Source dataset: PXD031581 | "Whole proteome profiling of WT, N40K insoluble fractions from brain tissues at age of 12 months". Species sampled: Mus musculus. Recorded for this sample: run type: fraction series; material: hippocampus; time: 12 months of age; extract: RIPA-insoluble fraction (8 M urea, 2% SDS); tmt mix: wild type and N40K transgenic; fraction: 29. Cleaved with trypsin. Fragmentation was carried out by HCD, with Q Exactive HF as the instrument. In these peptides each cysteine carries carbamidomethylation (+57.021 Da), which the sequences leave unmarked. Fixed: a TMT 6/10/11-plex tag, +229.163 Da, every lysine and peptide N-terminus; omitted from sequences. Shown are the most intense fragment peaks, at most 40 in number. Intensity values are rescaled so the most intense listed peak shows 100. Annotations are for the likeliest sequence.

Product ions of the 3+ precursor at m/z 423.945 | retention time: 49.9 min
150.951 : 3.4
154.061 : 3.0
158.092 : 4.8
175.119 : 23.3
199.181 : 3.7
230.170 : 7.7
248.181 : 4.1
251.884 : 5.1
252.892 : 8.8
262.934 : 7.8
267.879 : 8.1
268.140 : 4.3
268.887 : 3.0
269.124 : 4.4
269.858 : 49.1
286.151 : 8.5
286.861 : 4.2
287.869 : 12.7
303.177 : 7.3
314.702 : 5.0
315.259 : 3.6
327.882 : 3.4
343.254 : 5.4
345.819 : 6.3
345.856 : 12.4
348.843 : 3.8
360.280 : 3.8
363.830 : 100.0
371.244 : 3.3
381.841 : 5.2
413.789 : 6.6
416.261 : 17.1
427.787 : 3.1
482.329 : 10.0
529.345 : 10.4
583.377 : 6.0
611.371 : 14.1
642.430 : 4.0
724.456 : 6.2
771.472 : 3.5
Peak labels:
ion	m/z
y1	175.12
y2	303.18
y3	416.26
y4	529.35
y5	642.43
y6	771.47
b1	343.25
b3^2+	314.70
b4^2+	371.24
b5^2+	427.79
y1-NH3	158.09
y2-NH3	286.15
b2-NH3	482.33
b3-NH3	611.37
b4-NH3	724.46
a1	315.26
whole tag	230.17
Top candidate: LRELLIQR (confidence 99%)
Modified residues: only the fixed ones | Chemical formula: C54[13C]4H105N16[15N]O14 | Calculated mass: 1268.8131 Da | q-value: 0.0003 | Order not shown by the fragments: none